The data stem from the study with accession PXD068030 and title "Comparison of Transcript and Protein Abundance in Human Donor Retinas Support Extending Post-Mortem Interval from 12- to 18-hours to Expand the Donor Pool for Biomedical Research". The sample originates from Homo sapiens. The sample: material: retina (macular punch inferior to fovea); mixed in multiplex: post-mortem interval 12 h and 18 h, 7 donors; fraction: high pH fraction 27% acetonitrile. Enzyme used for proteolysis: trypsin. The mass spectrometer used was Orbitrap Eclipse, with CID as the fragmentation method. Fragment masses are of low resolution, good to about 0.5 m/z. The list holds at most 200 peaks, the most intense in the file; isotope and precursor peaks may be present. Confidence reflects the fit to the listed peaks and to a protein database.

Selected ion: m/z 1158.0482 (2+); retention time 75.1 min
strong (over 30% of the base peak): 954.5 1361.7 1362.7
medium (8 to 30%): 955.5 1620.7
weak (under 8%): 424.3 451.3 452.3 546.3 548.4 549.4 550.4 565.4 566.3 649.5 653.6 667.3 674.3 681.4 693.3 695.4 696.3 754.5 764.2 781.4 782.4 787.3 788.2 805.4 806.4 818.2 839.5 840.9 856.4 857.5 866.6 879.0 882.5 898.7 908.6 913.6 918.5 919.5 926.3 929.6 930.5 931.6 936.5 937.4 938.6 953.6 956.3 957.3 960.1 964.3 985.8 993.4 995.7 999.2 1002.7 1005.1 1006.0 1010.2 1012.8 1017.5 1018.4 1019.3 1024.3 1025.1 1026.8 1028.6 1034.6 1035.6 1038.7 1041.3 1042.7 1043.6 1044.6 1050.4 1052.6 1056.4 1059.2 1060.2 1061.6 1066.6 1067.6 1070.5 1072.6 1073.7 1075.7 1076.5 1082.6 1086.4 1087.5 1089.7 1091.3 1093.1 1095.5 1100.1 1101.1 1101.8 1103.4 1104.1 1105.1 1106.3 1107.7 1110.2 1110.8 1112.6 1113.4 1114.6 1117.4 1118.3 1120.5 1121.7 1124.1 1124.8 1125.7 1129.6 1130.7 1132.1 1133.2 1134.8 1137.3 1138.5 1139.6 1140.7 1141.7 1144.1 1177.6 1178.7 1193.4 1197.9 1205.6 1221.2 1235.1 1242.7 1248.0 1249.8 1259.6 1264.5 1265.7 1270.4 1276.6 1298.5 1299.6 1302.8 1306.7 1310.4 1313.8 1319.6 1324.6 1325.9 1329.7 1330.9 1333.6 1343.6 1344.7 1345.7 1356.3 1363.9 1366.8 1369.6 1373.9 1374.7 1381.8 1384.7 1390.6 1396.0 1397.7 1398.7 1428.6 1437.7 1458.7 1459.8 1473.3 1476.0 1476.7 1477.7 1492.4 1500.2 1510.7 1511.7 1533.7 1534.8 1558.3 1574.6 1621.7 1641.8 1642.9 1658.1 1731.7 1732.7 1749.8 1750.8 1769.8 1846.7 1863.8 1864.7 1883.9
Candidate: (+304.21)-FNESGDPSC(+57.02)VIMQNWAR [confident, 99%]
PTMs: a TMTpro tag on the N-terminus and carbamidomethylation on C9
Theoretical neutral mass: 2314.0795 Da
Precursor error: +1.0 ppm
Share of listed intensity explained: 68%
Protein: Spliceosome associated factor 3, U4/U6 recycling protein (SART3, Q15020)
Location: 464-480
Observed mass: 2314.082 Da
Identified fragments:
| m/z | ion |
|---|---|
| 452.3 | b1 |
| 548.4 | b2-H2O |
| 566.3 | b2 |
| 674.3 | y5 |
| 695.4 | b3 |
| 696.3 | b3 isotope |
| 782.4 | b4 |
| 805.4 | y6 |
| 806.4 | y6 isotope |
| 918.5 | y7 |
| 919.5 | y7 isotope |
| 936.5 | b6-H2O |
| 937.4 | b6-NH3 |
| 954.5 | b6 |
| 955.5 | b6 isotope |
| 1017.5 | y8 |
| 1018.4 | y8 isotope |
| 1177.6 | y9 |
| 1178.7 | y9 isotope |
| 1343.6 | y11-H2O |
| 1344.7 | y11-NH3 |
| 1345.7 | y11-NH3 isotope |
| 1361.7 | y11 |
| 1362.7 | y11 isotope |
| 1397.7 | b10 |
| 1398.7 | b10 isotope |
| 1476.7 | y12 |
| 1477.7 | y12 isotope |
| 1510.7 | b11 |
| 1511.7 | b11 isotope |
| 1533.7 | y13 |
| 1534.8 | y13 isotope |
| 1620.7 | y14 |
| 1621.7 | y14 isotope |
| 1641.8 | b12 |
| 1642.9 | b12 isotope |
| 1749.8 | y15 |
| 1750.8 | y15 isotope |
| 1769.8 | b13 |
| 1863.8 | y16 |
| 1864.7 | y16 isotope |